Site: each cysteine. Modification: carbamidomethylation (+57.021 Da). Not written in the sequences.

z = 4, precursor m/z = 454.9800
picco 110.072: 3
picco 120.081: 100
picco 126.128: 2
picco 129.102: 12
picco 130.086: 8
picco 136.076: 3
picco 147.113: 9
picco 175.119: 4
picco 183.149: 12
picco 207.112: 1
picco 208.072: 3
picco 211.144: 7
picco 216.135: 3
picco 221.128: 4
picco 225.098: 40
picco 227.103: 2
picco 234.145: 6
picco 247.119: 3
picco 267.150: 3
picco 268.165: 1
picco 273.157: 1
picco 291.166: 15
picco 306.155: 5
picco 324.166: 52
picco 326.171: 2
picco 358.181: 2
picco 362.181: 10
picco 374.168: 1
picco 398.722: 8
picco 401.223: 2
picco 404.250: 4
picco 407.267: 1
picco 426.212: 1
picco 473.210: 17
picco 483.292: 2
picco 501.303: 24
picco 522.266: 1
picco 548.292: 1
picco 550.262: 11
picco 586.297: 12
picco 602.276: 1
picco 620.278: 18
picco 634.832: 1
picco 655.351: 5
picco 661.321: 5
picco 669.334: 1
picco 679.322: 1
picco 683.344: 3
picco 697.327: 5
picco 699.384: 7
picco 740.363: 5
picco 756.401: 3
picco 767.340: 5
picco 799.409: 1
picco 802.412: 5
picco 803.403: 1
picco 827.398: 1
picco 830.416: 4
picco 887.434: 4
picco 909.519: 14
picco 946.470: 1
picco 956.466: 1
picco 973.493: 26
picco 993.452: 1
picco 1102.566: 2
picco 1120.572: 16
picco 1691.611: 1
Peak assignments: 110.072 is immonium H; 120.081 is immonium F; 129.102 is y1-H2O; 130.086 is y1-NH3; 147.113 is y1; 183.149 is int. PL-CO; 211.144 is int. PL; 216.135 is y2-H2O; 225.098 is b2; 227.103 is int. PE; 234.145 is y2; 268.165 is int. PLG; 273.157 is y3-H2O; 291.166 is y3; 306.155 is b3-H2O; 324.166 is b3; 326.171 is int. VPE; 358.181 is int. SNR; 374.168 is int. PEF; 404.250 is y4; 473.210 is int. SNRD; 483.292 is y5-H2O; 501.303 is y5; 522.266 is a5; 550.262 is b5; 669.334 is a6; 679.322 is b6-H2O; 697.327 is b6; 1102.566 is y10-H2O; 1120.572 is y10
Likeliest peptide: SHVPEFFSNRDPLGSK
Posterior probability: 0.99
Also possible: none
Mods: none
Elemental formula: C81H121N23O25
Calculated mass: 1815.8904 Da
Precursor mass error: +0.3 ppm
Intensity explained: 68%
Bond coverage: 9 of 15
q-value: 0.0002
Source protein: Uncharacterized protein LOC413056 (LOC413056, A0A7M7MY60)
Species: Apis mellifera
Order not fixed by the main ion series: S1-H2, P4-E5, F7-D11

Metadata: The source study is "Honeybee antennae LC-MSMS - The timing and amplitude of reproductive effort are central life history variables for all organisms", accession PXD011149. The sample analysed here came from Apis mellifera. Proteins were proteolysed with trypsin. Instrument used: Q Exactive.